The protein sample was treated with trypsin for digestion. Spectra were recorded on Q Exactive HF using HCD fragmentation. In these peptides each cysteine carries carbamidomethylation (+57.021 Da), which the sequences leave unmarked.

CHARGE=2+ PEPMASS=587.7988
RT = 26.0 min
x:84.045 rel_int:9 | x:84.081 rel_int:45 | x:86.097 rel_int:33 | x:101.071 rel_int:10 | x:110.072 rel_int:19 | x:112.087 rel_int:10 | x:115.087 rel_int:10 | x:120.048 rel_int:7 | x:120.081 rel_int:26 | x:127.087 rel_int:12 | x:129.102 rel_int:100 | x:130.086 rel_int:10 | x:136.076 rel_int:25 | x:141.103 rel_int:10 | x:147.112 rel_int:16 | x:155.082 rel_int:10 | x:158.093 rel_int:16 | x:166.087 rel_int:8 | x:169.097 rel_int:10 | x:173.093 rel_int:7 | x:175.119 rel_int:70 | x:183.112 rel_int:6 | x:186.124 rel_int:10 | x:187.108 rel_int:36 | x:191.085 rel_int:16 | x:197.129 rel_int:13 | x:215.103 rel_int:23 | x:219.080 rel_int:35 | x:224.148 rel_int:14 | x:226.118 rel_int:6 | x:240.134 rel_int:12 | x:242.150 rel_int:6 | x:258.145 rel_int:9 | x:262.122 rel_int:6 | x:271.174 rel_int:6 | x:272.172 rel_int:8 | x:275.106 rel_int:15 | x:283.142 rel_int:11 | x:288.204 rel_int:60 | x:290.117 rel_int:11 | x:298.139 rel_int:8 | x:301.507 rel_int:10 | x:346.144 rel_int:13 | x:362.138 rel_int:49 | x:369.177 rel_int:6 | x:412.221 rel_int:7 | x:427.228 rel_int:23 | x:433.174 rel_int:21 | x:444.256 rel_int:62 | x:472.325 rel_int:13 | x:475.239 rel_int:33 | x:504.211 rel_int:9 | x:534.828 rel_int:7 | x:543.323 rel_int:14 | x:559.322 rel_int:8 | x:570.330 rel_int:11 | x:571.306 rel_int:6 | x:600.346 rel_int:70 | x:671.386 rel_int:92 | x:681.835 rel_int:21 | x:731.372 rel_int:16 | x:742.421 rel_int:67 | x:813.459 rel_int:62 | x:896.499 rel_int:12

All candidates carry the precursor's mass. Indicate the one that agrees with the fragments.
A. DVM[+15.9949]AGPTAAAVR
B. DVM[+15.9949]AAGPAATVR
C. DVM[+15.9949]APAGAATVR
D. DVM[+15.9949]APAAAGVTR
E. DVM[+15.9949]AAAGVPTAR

E, peptide DVM[+15.9949]AAAGVPTAR. Per candidate, the matched b and y ions number 6 for A, 8 for B, 6 for C, 6 for D and 11 for E.

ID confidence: 99%
Fragment assignments:
R-NH3 immonium	112.087
internal TA-H2O	155.082
y(1)-NH3+	158.093
internal TA	173.093
y(1)+	175.119
a(2)+	187.108
internal M[+15.9949]A-CO	191.085
internal VP	197.129
b(2)+	215.103
internal M[+15.9949]A	219.080
internal M[+15.9949]AA	290.117
b(3)-CH4SO+	298.139
b(3)+	362.138
b(4)-CH4SO+	369.177
y(4)-NH3+	427.228
b(4)+	433.174
y(4)+	444.256
b(5)+	504.211
y(5)+	543.323
y(6)+	600.346
y(7)+	671.386
y(8)+	742.421
y(9)+	813.459
y(10)-CH4SO+	896.499